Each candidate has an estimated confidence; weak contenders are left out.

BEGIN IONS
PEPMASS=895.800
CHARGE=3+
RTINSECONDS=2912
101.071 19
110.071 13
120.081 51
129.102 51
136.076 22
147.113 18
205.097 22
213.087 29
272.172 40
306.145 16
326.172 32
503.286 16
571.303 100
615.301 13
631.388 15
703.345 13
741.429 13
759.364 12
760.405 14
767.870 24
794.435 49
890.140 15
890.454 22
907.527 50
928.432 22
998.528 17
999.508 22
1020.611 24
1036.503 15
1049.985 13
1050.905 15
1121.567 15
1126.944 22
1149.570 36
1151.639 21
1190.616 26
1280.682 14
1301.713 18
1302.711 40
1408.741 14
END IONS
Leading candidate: FGTPDSRQFIQGAEMILYKDLQK (0.99)
Monoisotopic mass: 2684.3632 Da
Matched intensity: 59%
Cleavages seen: 13 of 22
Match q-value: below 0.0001
Protein match: Glycosyltransferase RgtA/B/C/D-like domain-containing protein (Amuc_0313, B2UMU9)
Protein's organism: Akkermansia muciniphila
Precursor neutral mass: 2684.378 Da
Order taken from the database: F1-G2, P4-F9, G12-A13, D20-Q22
Labelled peaks: 147.113 is y1, 503.286 is y4, 631.388 is y5, 794.435 is y6, 907.527 is y7, 1020.611 is y8, 1151.639 is y9, 1280.682 is y10, 1408.741 is y12, 1190.616 is y20(2+), 205.097 is b2, 306.145 is b3, 1036.503 is b9, 1149.570 is b10, 703.345 is b13(2+), 767.870 is b14(2+), 129.102 is y1-H2O, 760.405 is y13-NH3(2+), 890.454 is y15-NH3(2+), 759.364 is b14-NH3(2+), 213.087 is internal PD, 101.071 is immonium Q, 120.081 is immonium F, 136.076 is immonium Y

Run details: The sample under study is from Akkermansia muciniphila ATCC BAA-835. Experimental condition: strain: MucT (ATCC BAA-835); material: cells; medium: basal medium; treatment: vehicle control; time: 12 h. Cleavage enzyme: trypsin. Recorded with HCD fragmentation (instrument: Orbitrap Exploris 480).